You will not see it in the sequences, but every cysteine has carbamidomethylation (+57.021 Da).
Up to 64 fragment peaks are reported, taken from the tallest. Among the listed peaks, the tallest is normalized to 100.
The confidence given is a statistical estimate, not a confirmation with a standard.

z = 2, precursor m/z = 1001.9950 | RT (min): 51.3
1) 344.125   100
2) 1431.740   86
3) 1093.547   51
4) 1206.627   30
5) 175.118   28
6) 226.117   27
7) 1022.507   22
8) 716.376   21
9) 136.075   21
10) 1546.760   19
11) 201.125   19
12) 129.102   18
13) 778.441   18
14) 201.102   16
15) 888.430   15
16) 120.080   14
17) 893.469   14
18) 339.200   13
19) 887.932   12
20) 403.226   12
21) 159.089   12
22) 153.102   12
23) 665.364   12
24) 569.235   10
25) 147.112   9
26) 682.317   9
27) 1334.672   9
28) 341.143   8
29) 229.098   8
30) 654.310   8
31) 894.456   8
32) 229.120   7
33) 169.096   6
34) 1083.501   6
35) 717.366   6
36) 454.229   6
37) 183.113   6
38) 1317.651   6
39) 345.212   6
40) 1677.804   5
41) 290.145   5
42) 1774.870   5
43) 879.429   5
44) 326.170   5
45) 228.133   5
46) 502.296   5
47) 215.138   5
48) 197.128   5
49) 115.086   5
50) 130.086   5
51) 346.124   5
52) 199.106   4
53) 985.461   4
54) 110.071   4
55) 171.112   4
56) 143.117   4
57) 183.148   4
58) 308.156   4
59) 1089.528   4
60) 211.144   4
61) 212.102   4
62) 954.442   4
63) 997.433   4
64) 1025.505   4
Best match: EVPMDPQLAEDIYVLDR
Match confidence: almost certain, 99%
Calculated monoisotopic mass: 2001.9717 Da; Mass error: +1.8 ppm; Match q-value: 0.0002; Measured neutral mass: 2001.975 Da
Labelled peaks: 136.075 = Imm-Y, 175.118 = y1+, 197.128 = internal-VP, 201.125 = a2+, 226.117 = internal-PQ, 229.098 = internal-PM, 229.120 = b2+, 290.145 = y2+, 308.156 = b3-H2O+, 326.170 = b3+, 339.200 = internal-PQL, 341.143 = internal-DPQ, 344.125 = internal-PMD, 403.226 = y3+, 454.229 = internal-DPQL, 502.296 = y4+, 569.235 = internal-PMDPQ, 654.310 = internal-PQLAED, 665.364 = y5+, 682.317 = internal-PMDPQL, 716.376 = y12++, 778.441 = y6+, 879.429 = y15-NH3++, 887.932 = y15++, 888.430 = y15++ isotope, 893.469 = y7+, 1022.507 = y8+, 1093.547 = y9+, 1206.627 = y10+, 1317.651 = y11-NH3+, 1431.740 = y12+, 1546.760 = y13+, 1677.804 = y14+, 1774.870 = y15+

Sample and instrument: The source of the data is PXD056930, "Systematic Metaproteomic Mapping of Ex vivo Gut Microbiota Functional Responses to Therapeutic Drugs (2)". Sample details: organism: human gut metagenome; material: feces (ex vivo cultured gut microbiota). Protein cleavage by trypsin. These are HCD spectra acquired on Orbitrap Exploris 480.